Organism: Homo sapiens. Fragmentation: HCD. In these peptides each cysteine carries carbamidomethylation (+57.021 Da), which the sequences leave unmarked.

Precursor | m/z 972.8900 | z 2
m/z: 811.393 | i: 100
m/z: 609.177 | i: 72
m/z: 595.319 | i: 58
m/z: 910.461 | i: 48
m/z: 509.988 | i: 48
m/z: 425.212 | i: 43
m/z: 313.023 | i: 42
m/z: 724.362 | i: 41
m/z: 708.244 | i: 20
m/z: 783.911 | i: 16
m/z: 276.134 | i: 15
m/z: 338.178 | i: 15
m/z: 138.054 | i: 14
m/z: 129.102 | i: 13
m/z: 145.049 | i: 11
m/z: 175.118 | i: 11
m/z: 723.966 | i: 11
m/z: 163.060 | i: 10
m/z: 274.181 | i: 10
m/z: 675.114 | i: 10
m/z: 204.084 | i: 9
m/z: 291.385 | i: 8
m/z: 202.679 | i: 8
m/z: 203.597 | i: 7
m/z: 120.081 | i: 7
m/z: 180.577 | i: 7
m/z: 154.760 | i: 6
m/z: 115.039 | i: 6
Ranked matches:
1. DHGCEFQ[+0.9840]CVSEGLSYR (moderate, 70%)
2. DHGCEFQCVSEGLSYR selected as M+1 (very weak, 20%)
Protein's organism: Homo sapiens
Measured neutral mass: 1943.765 Da
Fragment assignments for the leading candidate: 120.081 Imm-F, 175.118 y1, 338.178 y2, 425.212 y3, 595.319 y5, 724.362 y6, 811.393 y7, 910.461 y8